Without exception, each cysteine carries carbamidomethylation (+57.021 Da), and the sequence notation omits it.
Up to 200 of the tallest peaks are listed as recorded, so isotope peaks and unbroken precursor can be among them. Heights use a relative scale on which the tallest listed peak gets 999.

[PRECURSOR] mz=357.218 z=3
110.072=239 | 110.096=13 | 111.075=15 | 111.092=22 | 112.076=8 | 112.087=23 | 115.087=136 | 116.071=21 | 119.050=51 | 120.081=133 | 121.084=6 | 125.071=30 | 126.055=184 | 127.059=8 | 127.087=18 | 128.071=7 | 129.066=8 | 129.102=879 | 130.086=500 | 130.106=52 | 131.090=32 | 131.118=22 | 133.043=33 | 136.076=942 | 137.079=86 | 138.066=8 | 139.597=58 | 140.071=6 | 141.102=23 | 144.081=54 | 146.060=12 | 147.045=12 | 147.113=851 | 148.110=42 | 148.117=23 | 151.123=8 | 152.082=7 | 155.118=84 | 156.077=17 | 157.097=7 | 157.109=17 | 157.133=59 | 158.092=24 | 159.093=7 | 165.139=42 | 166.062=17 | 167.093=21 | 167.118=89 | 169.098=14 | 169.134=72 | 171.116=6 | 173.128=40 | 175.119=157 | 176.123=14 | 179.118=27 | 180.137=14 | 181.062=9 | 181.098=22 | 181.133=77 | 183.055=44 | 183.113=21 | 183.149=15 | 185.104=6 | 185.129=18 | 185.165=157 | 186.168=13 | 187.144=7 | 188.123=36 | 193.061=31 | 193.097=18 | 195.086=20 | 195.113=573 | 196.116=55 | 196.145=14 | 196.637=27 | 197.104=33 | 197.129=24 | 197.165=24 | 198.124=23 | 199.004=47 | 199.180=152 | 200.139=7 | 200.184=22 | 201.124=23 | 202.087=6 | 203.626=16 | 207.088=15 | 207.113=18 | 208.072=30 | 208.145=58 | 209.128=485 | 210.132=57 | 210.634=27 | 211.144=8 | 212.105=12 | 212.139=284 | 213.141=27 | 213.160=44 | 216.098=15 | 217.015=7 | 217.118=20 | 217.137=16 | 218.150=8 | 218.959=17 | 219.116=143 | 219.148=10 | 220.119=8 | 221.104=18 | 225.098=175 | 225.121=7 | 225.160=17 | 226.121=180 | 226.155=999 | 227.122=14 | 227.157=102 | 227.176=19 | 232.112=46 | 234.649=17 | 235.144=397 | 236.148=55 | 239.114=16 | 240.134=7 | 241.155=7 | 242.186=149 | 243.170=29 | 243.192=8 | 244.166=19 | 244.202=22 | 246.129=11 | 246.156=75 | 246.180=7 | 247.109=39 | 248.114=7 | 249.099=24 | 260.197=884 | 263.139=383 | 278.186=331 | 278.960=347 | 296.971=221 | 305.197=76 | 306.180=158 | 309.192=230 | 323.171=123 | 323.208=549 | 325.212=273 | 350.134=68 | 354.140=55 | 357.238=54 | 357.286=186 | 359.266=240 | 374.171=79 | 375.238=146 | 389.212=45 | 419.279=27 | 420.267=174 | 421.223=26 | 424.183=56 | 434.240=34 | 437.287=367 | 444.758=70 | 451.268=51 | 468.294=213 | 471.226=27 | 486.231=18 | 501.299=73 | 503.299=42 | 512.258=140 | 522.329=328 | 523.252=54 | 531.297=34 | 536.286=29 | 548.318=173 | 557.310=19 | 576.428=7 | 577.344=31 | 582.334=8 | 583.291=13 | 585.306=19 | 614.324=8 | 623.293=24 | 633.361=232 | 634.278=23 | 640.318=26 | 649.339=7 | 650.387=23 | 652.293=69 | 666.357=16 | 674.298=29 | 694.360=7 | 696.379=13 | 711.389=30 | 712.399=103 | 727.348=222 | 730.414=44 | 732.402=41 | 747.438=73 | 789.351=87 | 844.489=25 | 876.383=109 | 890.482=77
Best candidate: KPPPQYVLK
Match confidence: 99%
Chemical formula: C52H84N12O12 | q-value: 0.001 | Neutral mass: 1068.632 Da
Peaks accounted for:
m/z 129.102: y1-18
m/z 130.086: y1-17
m/z 130.106: y1-18 13C
m/z 131.090: y1-17 13C
m/z 136.076: imm. Y
m/z 137.079: imm. Y 13C
m/z 147.113: y1
m/z 148.117: y1 13C
m/z 167.118: internal-PP-28
m/z 180.137: y3^2+
m/z 185.165: internal-VL-28
m/z 186.168: internal-VL-28 13C
m/z 195.113: internal-PP
m/z 196.116: internal-PP 13C
m/z 198.124: internal-PQ-28
m/z 208.145: b2-18
m/z 209.128: b2-17
m/z 210.132: b2-17 13C
m/z 213.160: internal-VL
m/z 226.121: internal-PQ
m/z 226.155: b2
m/z 227.122: internal-PQ 13C
m/z 227.157: b2 13C
m/z 235.144: internal-YV-28
m/z 236.148: internal-YV-28 13C
m/z 242.186: y2-18
m/z 243.170: y2-17
m/z 243.192: y2-18 13C
m/z 260.197: y2
m/z 263.139: internal-YV
m/z 305.197: b3-18
m/z 306.180: b3-17
m/z 323.171: internal-PPQ
m/z 323.208: b3
m/z 359.266: y3
m/z 486.231: internal-PPQY
m/z 522.329: y4
m/z 531.297: b5-17
m/z 548.318: b5
m/z 583.291: internal-PPPQY
m/z 585.306: internal-PPQYV
m/z 633.361: y5-17
m/z 650.387: y5
m/z 694.360: b6-17
m/z 711.389: b6
m/z 730.414: y6-17
m/z 747.438: y6
m/z 844.489: y7

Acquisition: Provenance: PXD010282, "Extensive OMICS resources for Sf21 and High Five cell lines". Species listed for the study: Spodoptera frugiperda and Trichoplusia ni. The sample: strain: Sf21; material: cells; extract: tryptic peptides, high pH reversed-phase prefractionated; method: MaxQuant Andromeda peak list, HCD FTMS. Proteins were subjected to digestion with trypsin. Multiply charged fragments may be listed at their singly charged m/z, since the data were charge-deconvoluted.